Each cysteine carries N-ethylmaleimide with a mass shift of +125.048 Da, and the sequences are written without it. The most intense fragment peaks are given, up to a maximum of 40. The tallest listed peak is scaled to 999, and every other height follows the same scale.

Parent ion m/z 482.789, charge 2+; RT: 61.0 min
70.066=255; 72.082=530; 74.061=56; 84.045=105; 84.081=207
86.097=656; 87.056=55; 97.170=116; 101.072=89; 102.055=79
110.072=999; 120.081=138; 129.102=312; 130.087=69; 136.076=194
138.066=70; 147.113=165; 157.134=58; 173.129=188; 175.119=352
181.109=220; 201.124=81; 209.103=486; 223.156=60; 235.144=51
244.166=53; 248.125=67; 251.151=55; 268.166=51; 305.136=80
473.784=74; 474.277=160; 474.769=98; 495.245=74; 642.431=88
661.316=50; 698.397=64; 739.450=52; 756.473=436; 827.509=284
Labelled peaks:
y1 +R: 175.119
y6: 642.431
y7 +N: 756.473
y8 +A: 827.509
b2 +HA: 209.103
y7-17: 739.450
b3-18: 305.136
a2: 181.109
prec-18^2: 473.784
prec-17^2: 474.277
imm L/I: 86.097
imm N: 87.056
imm H: 110.072
Assignment: HANGALLIR, probability 99%
Mods: none | Matched intensity: 54% | Bond coverage: 4 of 8 | Species: Drosophila melanogaster | Residues whose order the peaks leave open: G4-I8

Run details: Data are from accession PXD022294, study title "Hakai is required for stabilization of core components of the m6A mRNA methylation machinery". The sample was taken from Drosophila melanogaster. The sample: strain: S2R+; material: cells; genotype: control knockdown (lacZ dsRNA). Proteolytic enzyme: trypsin. Spectra were acquired by HCD fragmentation; the instrument was Q Exactive Plus.